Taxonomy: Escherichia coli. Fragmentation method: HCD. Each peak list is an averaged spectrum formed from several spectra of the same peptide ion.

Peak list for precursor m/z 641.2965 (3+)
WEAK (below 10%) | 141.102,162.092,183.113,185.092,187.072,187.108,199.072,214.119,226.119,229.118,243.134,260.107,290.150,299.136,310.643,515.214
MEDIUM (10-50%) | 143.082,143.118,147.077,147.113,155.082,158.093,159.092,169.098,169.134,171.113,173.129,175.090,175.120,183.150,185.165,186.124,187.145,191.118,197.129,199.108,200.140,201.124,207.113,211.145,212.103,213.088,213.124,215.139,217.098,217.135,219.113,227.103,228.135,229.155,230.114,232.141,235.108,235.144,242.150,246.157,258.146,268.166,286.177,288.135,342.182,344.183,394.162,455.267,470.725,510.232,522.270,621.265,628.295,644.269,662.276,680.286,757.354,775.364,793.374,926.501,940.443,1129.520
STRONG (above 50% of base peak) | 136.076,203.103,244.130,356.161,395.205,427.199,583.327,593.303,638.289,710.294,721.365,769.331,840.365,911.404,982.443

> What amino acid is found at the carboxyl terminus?
Arginine, written R.

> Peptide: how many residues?
18 residues.

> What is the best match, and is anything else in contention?
  FSASASEIFAAAMQDYGR [0.99]

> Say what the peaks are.
136.076  imm. Y
158.093  y1-NH3
175.120  y1
207.113  a2
212.103  int ASA-H2O
214.119  int AAA
217.098  b2-H2O
230.114  int ASA
232.141  y2
235.108  b2
288.135  b3-H2O
290.150  int FAA
310.643  y5-H2O(2+)
395.205  y3
510.232  y4
621.265  y5-NH3
638.289  y5
662.276  b7-H2O
680.286  b7
769.331  y6
775.364  b8-H2O
793.374  b8
840.365  y7
911.404  y8
940.443  b9
982.443  y9
1129.520  y10

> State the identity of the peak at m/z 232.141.
m/z 232.141: y2, the last 2 residues (GR), charge 1+.

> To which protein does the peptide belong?
Tail-specific protease (prc, P23865), residues 449 to 466.